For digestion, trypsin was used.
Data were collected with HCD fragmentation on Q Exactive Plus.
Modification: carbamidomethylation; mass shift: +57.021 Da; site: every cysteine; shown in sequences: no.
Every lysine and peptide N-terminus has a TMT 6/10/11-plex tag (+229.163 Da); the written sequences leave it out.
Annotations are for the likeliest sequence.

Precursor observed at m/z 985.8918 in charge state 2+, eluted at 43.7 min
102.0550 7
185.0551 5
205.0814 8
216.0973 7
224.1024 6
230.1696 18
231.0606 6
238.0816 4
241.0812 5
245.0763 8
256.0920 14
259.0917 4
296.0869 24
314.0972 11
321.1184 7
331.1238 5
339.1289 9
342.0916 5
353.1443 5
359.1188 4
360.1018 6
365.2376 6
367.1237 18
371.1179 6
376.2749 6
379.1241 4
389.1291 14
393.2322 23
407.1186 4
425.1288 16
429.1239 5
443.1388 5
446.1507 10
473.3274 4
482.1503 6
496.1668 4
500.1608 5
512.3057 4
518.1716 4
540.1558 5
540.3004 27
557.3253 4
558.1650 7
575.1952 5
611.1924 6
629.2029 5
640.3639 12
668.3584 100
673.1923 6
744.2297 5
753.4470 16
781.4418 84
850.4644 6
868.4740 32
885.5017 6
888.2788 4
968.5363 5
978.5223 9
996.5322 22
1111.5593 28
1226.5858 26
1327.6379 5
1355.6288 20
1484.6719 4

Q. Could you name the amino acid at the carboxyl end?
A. Aspartate, D.

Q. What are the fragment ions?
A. y(2)+ = 205.08, b(1)+ = 393.23, b(2)+ = 540.30, b(3)+ = 668.36, b(4)+ = 781.44, b(5)+ = 868.47, b(6)+ = 996.53, b(7)+ = 1111.56, b(8)+ = 1226.59, b(9)+ = 1355.63, b(10)+ = 1484.67, y(4)-H3PO4+ = 389.13, y(5)-H3PO4+ = 518.17, b(5)-H2O+ = 850.46, b(6)-H2O+ = 978.52, a(1)+ = 365.24, a(2)+ = 512.31, a(3)+ = 640.36, a(4)+ = 753.45, a(6)+ = 968.54, a(9)+ = 1327.64, int(SQ) = 216.10, int(DD) = 231.06, int(EE-H2O) = 241.08, int(DE) = 245.08, int(EE) = 259.09, int(SQD) = 331.12, int(DDE-H2O) = 342.09, int(QDD) = 359.12, int(DDE) = 360.10, int(SQDD) = 446.15, immonium E = 102.06, tag ion = 230.17

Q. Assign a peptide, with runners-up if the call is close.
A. YFQISQDDEES[Phospho]DAD
Match confidence: 99%

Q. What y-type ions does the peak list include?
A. y2.

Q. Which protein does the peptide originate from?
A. Large ribosomal subunit protein eL22 (rpl22l1, Q0VFW0), residues 112 to 125.

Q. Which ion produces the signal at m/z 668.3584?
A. That peak, m/z 668.3584, is b(3)+: the first 3 residues (YFQ), charge 1+.

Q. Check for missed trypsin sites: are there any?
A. No missed sites.